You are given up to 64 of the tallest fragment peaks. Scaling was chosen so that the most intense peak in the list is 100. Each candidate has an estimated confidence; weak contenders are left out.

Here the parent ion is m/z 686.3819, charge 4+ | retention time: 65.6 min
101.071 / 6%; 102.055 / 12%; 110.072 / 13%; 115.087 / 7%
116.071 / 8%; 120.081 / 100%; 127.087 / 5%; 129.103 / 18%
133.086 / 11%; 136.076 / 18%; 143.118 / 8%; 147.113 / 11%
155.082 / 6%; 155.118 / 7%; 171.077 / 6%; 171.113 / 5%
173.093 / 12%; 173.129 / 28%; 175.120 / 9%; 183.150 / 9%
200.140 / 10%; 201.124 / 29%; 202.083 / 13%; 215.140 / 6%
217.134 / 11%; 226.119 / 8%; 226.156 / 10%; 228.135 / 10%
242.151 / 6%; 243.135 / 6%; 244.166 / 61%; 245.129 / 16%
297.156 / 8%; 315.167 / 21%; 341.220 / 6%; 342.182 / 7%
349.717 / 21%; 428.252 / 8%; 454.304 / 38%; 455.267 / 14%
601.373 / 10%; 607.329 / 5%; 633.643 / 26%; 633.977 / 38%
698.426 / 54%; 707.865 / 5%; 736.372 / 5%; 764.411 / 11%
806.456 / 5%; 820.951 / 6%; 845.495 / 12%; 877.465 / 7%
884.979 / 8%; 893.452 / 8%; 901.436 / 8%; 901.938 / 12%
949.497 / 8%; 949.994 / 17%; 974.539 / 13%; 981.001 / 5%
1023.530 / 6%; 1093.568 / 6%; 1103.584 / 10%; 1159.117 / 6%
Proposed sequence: LSNLLQLHLQHNN[+0.9840]LEEFPFPLPK
Assignment confidence: doubtful, 30%
Alternative assignments: LSNLLQLHLQHN[+0.9840]NLEEFPFPLPK (doubtful, 25%); LSNLLQLHLQ[+0.9840]HNNLEEFPFPLPK (doubtful, 15%); LSNLLQLHLQHNNLEEFPFPLPK at M+1 (doubtful, 10%)
Neutral mass: 2741.498 Da
Peak labels under the best match: {"101.071": "imm(Q)", "102.055": "imm(E)", "110.072": "imm(H)", "120.081": "imm(F)", "129.103": "y1-H2O", "147.113": "y1", "173.129": "a2", "200.140": "int. NL-CO", "201.124": "b2", "202.083": "int. SN", "215.140": "int. LE-CO", "217.134": "int. FP-CO", "226.156": "y2-H2O", "228.135": "int. NL", "242.151": "int. LQ", "243.135": "int. LE", "244.166": "y2", "245.129": "int. FP", "297.156": "b3-H2O", "315.167": "b3", "341.220": "int. NLL", "342.182": "int. PFP", "349.717": "y6(2+)", "428.252": "b4", "454.304": "y4", "455.267": "int. PFPL", "601.373": "y5", "698.426": "y6", "845.495": "y7", "884.979": "b15(2+)", "949.497": "b16(2+)", "949.994": "b16(2+)+i", "974.539": "y8", "981.001": "y16(2+)", "1103.584": "y9"}

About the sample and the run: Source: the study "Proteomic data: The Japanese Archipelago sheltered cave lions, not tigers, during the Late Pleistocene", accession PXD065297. Protein cleavage by trypsin. Data were collected with HCD fragmentation on Orbitrap Exploris 480.